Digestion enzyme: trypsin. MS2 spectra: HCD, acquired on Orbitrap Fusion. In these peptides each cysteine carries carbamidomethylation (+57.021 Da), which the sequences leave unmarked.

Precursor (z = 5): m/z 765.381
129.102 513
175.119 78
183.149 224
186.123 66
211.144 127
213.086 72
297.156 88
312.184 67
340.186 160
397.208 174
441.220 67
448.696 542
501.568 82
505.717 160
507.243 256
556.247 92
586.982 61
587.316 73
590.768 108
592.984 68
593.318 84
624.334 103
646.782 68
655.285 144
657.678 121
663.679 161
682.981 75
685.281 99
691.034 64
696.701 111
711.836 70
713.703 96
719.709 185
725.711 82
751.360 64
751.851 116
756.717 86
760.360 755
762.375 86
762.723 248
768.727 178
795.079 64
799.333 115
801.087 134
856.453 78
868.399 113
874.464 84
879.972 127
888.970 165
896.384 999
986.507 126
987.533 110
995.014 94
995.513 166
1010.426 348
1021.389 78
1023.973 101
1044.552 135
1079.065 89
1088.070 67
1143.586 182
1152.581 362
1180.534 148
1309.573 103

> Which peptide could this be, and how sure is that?
EGKPVYISLPHFLHASPDVSEPIEGLNPNEDEHR (confident)

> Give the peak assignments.
y1 +R (175.119); y3 +EH (441.220); y4 +D (556.247); y5 +E (685.281); y6 +N (799.333); y7 +P (896.384); y7++ (448.696); y8 +N (1010.426); y8++ (505.717); y10 +GL (1180.534); y10++ (590.768); y11 +E (1309.573); y11++ (655.285); y12++ +I (711.836); y13++ +P (760.360); y13+++ (507.243); y15++ +SE (868.399); y18++ +PDV (1023.973); y18+++ (682.981); b8 (874.464); b16++ (888.970); b16+++ (592.984); b18++ +PD (995.014); b18+++ (663.679); b19++ +V (1044.552); b19+++ (696.701); b20++ +S (1088.070); b20+++ (725.711); b21++ +E (1152.581); b21+++ (768.727); y11-NH3++ (646.782); y13-H2O++ (751.360); y13-NH3++ (751.851); b3-H2O (297.156); b8-H2O (856.453); b16-H2O++ (879.972); b18-NH3++ (986.507); b20-H2O++ (1079.065); b21-H2O++ (1143.586); internal LP-CO (183.149); internal GK (186.123); internal LP (211.144); internal PD (213.086); internal EPI (340.186); internal PIEG (397.208); internal PIEGLN (624.334); b16+++ isotope (593.318); b18++ isotope (995.513)

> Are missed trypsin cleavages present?
Zero missed sites.